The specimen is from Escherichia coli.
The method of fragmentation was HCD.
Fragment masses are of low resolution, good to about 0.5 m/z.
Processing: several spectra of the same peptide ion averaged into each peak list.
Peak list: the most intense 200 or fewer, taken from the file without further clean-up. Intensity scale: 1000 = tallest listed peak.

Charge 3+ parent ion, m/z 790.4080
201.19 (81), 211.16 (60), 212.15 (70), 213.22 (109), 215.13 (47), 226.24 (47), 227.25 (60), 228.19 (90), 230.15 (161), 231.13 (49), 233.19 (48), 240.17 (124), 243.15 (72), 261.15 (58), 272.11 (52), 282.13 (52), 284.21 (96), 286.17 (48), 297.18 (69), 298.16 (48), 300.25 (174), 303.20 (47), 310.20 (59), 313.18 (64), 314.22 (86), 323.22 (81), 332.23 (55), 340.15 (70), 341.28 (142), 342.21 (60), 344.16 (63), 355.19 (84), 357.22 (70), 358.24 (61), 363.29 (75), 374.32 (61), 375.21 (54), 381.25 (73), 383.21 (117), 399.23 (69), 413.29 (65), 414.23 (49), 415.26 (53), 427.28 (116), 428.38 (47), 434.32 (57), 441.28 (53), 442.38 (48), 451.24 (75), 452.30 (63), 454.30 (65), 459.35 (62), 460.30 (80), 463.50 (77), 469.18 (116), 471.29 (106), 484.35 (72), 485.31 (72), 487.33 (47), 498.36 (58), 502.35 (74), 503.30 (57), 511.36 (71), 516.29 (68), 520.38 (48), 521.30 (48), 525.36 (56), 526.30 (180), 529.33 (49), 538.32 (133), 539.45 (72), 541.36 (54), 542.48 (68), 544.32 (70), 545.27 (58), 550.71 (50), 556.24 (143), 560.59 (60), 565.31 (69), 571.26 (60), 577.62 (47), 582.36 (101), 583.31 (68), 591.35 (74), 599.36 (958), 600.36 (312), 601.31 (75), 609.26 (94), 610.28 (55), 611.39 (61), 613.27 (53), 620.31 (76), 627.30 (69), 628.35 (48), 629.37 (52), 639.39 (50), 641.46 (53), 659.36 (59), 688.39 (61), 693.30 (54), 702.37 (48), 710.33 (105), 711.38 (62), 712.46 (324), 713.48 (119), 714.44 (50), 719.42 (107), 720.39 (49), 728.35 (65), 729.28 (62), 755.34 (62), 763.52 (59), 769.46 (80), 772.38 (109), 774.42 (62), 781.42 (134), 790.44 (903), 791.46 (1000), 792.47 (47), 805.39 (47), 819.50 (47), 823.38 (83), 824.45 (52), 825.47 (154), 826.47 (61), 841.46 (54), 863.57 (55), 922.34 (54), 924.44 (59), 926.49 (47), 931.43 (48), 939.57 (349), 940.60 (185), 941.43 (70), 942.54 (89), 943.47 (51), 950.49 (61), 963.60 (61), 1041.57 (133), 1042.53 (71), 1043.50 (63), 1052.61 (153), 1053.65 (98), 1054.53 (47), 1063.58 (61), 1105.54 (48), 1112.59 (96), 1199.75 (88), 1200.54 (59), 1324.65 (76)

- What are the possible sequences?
  Q(pyro)QTQSATLEEAFINLLPQAQR
P(correct): 0.99

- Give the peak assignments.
  212.15 = a2+, 240.17 = b2+, 300.25 = y5++, 303.20 = y2+, 313.18 = a3+, 323.22 = b3-H2O+, 341.28 = b3+, 374.32 = y3+, 451.24 = b4-H2O+, 469.18 = b4+, 502.35 = y4+, 538.32 = b5-H2O+, 556.24 = b5+, 582.36 = y5-NH3+, 599.36 = y5+, 609.26 = b6-H2O+, 627.30 = b6+, 710.33 = b7-H2O+, 712.46 = y6+, 713.48 = y6+ iso1, 728.35 = b7+, 823.38 = b8-H2O+, 825.47 = y7+, 826.47 = y7+ iso1, 841.46 = b8+, 939.57 = y8+, 940.60 = y8+ iso1, 1052.61 = y9+, 1053.65 = y9+ iso1, 1199.75 = y10+